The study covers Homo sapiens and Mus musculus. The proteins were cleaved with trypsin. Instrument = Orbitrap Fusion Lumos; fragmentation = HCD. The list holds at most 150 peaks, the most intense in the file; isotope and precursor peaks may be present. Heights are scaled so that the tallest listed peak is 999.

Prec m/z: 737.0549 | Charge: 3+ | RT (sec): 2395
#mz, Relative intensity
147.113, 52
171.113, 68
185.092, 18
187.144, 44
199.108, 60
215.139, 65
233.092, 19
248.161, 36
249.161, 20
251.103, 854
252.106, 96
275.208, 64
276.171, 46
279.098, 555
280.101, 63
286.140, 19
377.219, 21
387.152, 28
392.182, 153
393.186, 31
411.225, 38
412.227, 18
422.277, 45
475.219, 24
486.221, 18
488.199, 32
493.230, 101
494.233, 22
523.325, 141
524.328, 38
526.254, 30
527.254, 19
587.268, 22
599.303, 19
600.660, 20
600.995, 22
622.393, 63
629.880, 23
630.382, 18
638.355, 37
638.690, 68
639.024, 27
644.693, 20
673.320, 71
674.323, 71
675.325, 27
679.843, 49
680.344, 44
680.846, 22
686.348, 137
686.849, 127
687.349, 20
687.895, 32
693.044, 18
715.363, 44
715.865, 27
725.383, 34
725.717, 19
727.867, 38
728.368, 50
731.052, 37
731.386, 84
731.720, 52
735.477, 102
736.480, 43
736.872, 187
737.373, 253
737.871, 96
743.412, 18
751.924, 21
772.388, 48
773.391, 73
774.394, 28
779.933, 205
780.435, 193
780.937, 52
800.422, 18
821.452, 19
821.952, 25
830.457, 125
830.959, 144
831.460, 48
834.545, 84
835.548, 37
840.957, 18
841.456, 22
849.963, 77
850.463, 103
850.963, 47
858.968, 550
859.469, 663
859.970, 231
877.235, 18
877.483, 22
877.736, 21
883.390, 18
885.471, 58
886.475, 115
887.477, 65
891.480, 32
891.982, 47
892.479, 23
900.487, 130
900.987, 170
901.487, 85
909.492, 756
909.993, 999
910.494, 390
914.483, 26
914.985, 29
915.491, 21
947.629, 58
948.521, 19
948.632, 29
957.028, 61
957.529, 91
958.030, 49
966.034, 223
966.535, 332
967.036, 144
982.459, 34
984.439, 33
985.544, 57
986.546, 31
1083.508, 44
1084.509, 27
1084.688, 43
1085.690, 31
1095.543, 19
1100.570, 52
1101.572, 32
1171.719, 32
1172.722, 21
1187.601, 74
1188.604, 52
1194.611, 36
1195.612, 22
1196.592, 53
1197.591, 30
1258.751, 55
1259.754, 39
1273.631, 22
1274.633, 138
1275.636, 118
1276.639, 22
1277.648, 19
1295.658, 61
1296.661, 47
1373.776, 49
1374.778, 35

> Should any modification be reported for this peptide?
The answer is no.

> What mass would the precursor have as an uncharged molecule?
From (m/z − 1.00728) × 3 we get 2208.143 Da.

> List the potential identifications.
DYLTGTGQDSSHLVLVTFKK
Match confidence: confident

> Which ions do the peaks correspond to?
y1: 147.113
internal-LT-CO: 187.144
internal-LT: 215.139
a2: 251.103
a2 13C: 252.106
y2: 275.208
internal-FK: 276.171
b2: 279.098
b2 13C: 280.101
internal-TFK: 377.219
b3: 392.182
b3 13C: 393.186
y3: 422.277
b4-H2O: 475.219
b4: 493.230
b4 13C: 494.233
y4: 523.325
y4 13C: 524.328
y5: 622.393
y11^2+: 629.880
y11^2+ 13C: 630.382
p-H2O^3+: 731.052
p-NH3^3+: 731.386
p-NH3^3+ 13C: 731.720
y14^2+: 779.933
y14^2+ 13C: 780.435
y14^2+ 13C2: 780.937
y15-H2O^2+: 821.452
y15-H2O^2+ 13C: 821.952
y15^2+: 830.457
y15^2+ 13C: 830.959
y15^2+ 13C2: 831.460
y7: 834.545
y7 13C: 835.548
y16-H2O^2+: 849.963
y16-NH3^2+: 850.463
y16-NH3^2+ 13C: 850.963
y16^2+: 858.968
y16^2+ 13C: 859.469
y16^2+ 13C2: 859.970
y17-H2O^2+: 900.487
y17-NH3^2+: 900.987
y17-NH3^2+ 13C: 901.487
y17^2+: 909.492
y17^2+ 13C: 909.993
y17^2+ 13C2: 910.494
y8: 947.629
y8 13C: 948.632
y18-H2O^2+: 957.028
y18-NH3^2+: 957.529
y18-NH3^2+ 13C: 958.030
y18^2+: 966.034
y18^2+ 13C: 966.535
y18^2+ 13C2: 967.036
y9: 1084.688
y9 13C: 1085.690
y10: 1171.719
y10 13C: 1172.722
y11: 1258.751
y11 13C: 1259.754
y12: 1373.776
y12 13C: 1374.778
Likely co-fragmented peptide: TPSSDVLVFDYTK, charge 2, m/z 736.37; its peaks: b2 199.108, y2 248.161, b3 286.140, y3 411.225, b5 488.199, y4 526.254, b6 587.268, y5 673.320, y6 772.388, y7 885.471, y11 1273.631